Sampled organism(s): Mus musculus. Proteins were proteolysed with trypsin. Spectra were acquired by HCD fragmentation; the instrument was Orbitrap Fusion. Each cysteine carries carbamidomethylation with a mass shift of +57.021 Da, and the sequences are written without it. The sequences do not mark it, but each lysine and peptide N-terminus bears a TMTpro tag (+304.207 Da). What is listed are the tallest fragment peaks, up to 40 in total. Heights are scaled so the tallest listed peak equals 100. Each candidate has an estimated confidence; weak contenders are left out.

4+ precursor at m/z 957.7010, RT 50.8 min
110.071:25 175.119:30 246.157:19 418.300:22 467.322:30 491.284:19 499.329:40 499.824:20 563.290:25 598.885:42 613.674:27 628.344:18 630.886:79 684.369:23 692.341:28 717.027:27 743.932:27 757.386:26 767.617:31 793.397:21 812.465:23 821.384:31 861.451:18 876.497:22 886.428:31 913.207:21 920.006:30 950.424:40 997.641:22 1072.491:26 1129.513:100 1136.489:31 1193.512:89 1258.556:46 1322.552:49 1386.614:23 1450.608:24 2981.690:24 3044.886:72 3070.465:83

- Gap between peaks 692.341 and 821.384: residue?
  Subtraction gives 129.043, which matches the residue mass of glutamate (E) (129.043).

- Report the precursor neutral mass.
  That works out to 3826.775 Da: (m/z − 1.00728) × 4.

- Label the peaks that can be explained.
    175.119 y1 +R
  246.157 y2 +A
  692.341 y6
  821.384 y7 +E
  950.424 y8 +E
  1136.489 y10 +GE
  1193.512 y11 +G
  1322.552 y12 +E
  1450.608 y13 +Q
  418.300 b1 +L
  997.641 b3 +M[+15.9949]K
  861.451 b9++
  717.027 b13+++
  793.397 b15+++ +TQ
  628.344 y6-CH4SO
  757.386 y7-CH4SO
  886.428 y8-CH4SO
  1072.491 y10-CH4SO
  1129.513 y11-CH4SO
  1258.556 y12-CH4SO
  1386.614 y13-CH4SO
  630.886 b6-H3PO4++
  743.932 b8-H3PO4++
  812.465 b9-H3PO4++
  876.497 b10-H3PO4++
  920.006 b11-H3PO4++
  110.071 H immonium

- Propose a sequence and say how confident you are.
  LM[+15.9949]KPPS[+79.9663]PEHQSPDTQQEGGEEEEAM[+15.9949]VAR
Probability correct: 0.99
Competing matches: nothing close

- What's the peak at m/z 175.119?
  Identity of m/z 175.119: y1 - the last residue (R), charge 1+.

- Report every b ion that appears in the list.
  b1, b3, b9, b13 and b15.

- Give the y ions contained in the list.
  y1, y2, y6, y7, y8, y10, y11, y12 and y13.

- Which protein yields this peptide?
  ATPase MORC2A (Morc2a, Q69ZX6), residues 849 to 876.